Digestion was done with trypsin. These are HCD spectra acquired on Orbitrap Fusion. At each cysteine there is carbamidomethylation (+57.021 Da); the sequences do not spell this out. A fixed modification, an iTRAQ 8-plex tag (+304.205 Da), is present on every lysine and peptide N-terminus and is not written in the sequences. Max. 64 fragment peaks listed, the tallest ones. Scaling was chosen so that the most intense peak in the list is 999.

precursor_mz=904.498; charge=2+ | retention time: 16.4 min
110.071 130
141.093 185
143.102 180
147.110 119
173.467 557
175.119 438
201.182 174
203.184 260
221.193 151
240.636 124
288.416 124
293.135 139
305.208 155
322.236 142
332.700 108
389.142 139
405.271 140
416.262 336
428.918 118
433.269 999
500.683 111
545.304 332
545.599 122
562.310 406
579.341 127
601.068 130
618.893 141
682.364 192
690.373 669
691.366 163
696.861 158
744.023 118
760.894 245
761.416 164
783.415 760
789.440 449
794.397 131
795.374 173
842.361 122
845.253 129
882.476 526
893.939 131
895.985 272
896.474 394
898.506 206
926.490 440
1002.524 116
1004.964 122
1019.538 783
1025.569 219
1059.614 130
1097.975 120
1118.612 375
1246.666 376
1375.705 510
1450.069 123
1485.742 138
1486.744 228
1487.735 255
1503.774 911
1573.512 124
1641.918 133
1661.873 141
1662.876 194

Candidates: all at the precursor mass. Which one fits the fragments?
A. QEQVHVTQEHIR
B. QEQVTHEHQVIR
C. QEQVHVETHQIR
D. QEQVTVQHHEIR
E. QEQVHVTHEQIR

E, which is QEQVHVTHEQIR. The matched b and y ions number 15 for A, 10 for B, 16 for C, 11 for D and 18 for E.

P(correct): 90%
Fragment matches:
110.071: Imm-H
175.119: y1
405.271: a1
416.262: y3
433.269: b1
545.304: y4
562.310: b2
682.364: y5
690.373: b3
696.861: b9++
760.894: b10++
783.415: y6
789.440: b4
882.476: y7
895.985: parent-NH3++
898.506: a5
926.490: b5
1019.538: y8
1025.569: b6
1118.612: y9
1246.666: y10
1375.705: y11